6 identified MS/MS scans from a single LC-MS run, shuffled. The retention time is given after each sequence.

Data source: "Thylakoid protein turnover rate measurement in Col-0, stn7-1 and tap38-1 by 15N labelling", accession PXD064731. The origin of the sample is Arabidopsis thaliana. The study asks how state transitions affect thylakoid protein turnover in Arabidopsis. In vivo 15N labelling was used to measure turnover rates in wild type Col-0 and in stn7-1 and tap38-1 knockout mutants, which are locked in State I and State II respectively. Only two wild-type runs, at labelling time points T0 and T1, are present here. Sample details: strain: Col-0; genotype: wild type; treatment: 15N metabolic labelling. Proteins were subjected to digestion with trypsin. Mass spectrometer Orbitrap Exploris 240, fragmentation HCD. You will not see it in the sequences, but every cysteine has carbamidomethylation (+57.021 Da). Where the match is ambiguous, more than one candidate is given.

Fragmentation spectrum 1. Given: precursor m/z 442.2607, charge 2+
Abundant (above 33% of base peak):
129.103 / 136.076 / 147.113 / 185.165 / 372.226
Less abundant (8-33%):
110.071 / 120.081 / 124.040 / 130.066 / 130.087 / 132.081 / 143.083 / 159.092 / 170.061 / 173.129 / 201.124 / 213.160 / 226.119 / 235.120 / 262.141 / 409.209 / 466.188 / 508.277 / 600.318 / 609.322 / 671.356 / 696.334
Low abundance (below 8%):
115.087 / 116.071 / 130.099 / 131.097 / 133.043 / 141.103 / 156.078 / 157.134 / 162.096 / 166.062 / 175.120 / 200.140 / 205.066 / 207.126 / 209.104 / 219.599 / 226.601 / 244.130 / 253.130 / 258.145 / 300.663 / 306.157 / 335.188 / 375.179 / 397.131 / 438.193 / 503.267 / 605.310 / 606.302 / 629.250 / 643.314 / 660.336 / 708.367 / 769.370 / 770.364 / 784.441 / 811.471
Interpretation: VLAPMPQK
Conf.: 99%
Annotated peaks:
129.103 y(1)-H2O
185.165 a(2)
372.226 y(3)
147.113 y(1)
213.160 b(2)
671.356 y(6)
600.318 y(5)
130.087 y(1)-NH3
300.663 y(5)++
784.441 y(7)
503.267 y(4)
258.145 y(2)-NH3
Retention time: 22.9 min

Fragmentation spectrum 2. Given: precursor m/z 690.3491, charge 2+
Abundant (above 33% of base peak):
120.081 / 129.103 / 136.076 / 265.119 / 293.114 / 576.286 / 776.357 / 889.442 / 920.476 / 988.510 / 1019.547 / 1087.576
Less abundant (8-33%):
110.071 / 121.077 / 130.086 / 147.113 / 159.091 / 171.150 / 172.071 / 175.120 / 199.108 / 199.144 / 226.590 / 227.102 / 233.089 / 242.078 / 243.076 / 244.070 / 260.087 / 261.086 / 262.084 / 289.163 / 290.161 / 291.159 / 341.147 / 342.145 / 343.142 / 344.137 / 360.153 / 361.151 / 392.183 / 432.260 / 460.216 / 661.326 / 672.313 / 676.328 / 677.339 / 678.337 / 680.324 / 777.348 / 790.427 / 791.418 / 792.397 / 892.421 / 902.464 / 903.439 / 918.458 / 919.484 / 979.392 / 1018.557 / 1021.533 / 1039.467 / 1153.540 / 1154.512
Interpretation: YEVVIDNDSIGR
Conf.: 99%
Annotated peaks:
293.114 b(2)
136.076 Y immonium
889.442 y(8)
988.510 y(9)
265.119 a(2)
776.357 y(7)
1087.576 y(10)
392.183 b(3)
175.120 y(1)
661.326 y(6)
432.260 y(4)
Retention time: 38.2 min

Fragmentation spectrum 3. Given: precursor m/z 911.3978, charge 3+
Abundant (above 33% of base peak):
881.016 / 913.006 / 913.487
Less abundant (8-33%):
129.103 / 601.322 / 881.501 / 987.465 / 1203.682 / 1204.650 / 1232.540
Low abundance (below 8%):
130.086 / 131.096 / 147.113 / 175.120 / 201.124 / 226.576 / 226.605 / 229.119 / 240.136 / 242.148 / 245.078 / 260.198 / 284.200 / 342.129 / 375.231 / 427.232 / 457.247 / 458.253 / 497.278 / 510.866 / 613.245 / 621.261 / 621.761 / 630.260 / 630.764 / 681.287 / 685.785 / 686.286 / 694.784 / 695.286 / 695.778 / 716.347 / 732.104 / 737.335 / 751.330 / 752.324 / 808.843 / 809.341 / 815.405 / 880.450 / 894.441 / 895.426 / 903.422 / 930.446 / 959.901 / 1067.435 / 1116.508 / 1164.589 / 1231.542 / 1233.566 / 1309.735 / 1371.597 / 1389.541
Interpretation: EKQNRDDEEDEIDEGDVDPEDLK
Conf.: 99%
Annotated peaks:
601.322 y(5)
129.103 y(1)-H2O
987.465 y(9)
1232.540 y(11) iso1
1231.542 y(11)
630.764 b(10)++ iso1
630.260 b(10)++
147.113 y(1)
1116.508 y(10)
716.347 y(6)
694.784 b(11)++
240.136 b(2)-H2O
621.761 b(10)-H2O++ iso1
686.286 b(11)-H2O++ iso1
621.261 b(10)-H2O++
751.330 b(12)++
342.129 int DPE
737.335 y(13)++
685.785 b(11)-H2O++
930.446 y(8)
260.198 y(2)
808.843 b(13)++
130.086 y(1)-NH3
Retention time: 30.8 min

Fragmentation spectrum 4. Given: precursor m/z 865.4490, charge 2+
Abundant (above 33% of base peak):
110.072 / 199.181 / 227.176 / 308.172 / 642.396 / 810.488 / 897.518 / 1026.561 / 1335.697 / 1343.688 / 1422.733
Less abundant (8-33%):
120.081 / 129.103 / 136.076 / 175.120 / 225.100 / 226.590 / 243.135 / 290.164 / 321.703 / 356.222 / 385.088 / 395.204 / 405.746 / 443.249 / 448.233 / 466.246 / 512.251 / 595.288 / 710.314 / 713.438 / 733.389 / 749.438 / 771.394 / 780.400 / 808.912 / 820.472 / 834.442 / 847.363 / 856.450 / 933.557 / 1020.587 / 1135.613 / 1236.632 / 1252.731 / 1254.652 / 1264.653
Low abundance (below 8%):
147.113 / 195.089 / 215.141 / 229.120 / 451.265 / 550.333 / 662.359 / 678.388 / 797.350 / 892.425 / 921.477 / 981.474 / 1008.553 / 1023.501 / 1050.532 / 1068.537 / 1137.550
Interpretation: LGHSAEDSIAAQVLYR
Conf.: 99%
Annotated peaks:
110.072 H immonium
1422.733 y(13)
308.172 b(3)
1335.697 y(12)
856.450 p-H2O++
1020.587 y(9)
1135.613 y(10)
820.472 y(7)
780.400 y(14)++
1264.653 y(11)
175.120 y(1)
225.100 int HS
749.438 y(6)
771.394 y(14)-H2O++
395.204 b(4)
933.557 y(8)
136.076 Y immonium
466.246 b(5)
448.233 b(5)-H2O
710.314 b(7)
808.912 y(15)++
290.164 b(3)-H2O
595.288 b(6)
195.089 int GH
451.265 y(3)
797.350 b(8)
892.425 b(9)-H2O
678.388 y(5)
550.333 y(4)
981.474 b(10)
Retention time: 39.3 min

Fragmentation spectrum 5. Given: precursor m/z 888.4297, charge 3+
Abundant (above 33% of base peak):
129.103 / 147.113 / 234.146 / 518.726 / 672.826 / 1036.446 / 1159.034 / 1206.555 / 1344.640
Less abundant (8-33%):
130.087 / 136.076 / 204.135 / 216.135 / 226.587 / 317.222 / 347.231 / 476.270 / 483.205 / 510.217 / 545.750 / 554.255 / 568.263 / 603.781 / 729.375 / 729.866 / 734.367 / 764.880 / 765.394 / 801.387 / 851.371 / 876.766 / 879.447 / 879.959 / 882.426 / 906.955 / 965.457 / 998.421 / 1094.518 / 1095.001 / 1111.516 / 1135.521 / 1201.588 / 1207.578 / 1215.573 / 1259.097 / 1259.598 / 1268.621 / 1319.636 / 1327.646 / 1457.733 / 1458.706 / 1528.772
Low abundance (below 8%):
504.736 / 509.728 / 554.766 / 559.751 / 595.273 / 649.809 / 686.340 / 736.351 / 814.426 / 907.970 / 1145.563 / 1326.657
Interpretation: GRGGSTGYDNAVALPAGGRGDEEELSK
Conf.: 99%
Annotated peaks:
1344.640 y(13)
518.726 b(11)++
234.146 y(2)
672.826 y(13)++
1159.034 b(24)++
147.113 y(1)
1036.446 b(11)
1206.555 b(13)
129.103 y(1)-H2O
1215.573 b(25)++
851.371 b(9)
1319.636 b(14)
603.781 b(13)++
965.457 b(21)++
1259.598 b(26)++ iso1
568.263 b(12)++
347.231 y(3)
879.447 b(19)++
130.087 y(1)-NH3
510.217 b(11)-NH3++
882.426 p-H2O+++
1528.772 y(15)
483.205 b(10)++
1094.518 b(23)++
764.880 y(15)++
216.135 y(2)-H2O
1259.097 b(26)++
906.955 y(18)++
136.076 Y immonium
1135.521 b(12)
1457.733 y(14)
476.270 y(4)
734.367 y(6)
801.387 b(18)++
729.375 y(14)++
814.426 y(16)++
595.273 b(13)-NH3++
509.728 b(11)-H2O++
559.751 b(12)-NH3++
736.351 b(8)
Retention time: 27.4 min

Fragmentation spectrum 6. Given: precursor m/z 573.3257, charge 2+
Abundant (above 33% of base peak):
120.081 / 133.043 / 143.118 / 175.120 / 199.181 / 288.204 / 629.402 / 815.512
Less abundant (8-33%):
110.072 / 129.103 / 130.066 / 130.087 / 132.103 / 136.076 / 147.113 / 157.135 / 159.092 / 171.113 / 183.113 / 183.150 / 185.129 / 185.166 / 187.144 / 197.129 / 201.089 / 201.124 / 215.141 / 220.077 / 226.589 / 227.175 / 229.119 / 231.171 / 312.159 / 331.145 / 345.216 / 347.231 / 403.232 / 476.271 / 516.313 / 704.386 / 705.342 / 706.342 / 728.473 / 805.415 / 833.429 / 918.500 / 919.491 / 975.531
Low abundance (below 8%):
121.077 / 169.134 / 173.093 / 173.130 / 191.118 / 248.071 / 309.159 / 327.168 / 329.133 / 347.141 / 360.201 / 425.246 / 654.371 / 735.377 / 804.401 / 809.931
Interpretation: GLCSVLLDLR
Conf.: 99%
Annotated peaks:
133.043 C(cam) immonium
143.118 a(2)
288.204 y(2)
629.402 y(5)
815.512 y(7)
175.120 y(1)
975.531 y(8)
728.473 y(6)
171.113 b(2)
516.313 y(4)
403.232 y(3)
331.145 b(3)
347.141 int CSV
Retention time: 59.6 min